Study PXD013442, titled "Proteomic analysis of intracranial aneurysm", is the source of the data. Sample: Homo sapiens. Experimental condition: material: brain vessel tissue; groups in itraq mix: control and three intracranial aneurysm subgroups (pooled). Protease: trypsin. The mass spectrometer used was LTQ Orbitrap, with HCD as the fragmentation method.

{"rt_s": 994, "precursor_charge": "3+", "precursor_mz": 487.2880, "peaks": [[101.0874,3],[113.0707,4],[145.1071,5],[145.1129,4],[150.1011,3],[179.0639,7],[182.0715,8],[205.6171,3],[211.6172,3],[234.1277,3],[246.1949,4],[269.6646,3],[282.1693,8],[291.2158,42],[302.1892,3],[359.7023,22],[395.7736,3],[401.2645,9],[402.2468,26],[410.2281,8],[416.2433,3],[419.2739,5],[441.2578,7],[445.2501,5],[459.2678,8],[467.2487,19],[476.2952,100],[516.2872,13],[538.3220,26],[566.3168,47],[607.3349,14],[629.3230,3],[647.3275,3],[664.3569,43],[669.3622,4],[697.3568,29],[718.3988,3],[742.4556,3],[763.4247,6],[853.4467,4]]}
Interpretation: [iTRAQ4plex]-K[iTRAQ4plex]EGDLIAAQAR [90%]
Elemental formula: C57[13C]6H110N18[15N]2O19
Monoisotopic mass: 1458.8398 Da
Backbone bonds with an ion: 5 of 10
From protein: Prelamin-A/C (LMNA, P02545)
Measured neutral mass: 1458.842 Da
Order taken from the database: K1-G3, A8-R11
Matched peaks:
y4: 445.2501
y5 +A: 516.2872
y7 +LI: 742.4556
b3²⁺ +[iTRAQ4plex]-K[iTRAQ4plex]EG: 302.1892
b4 +D: 718.3988
b4²⁺: 359.7023
b5²⁺ +L: 416.2433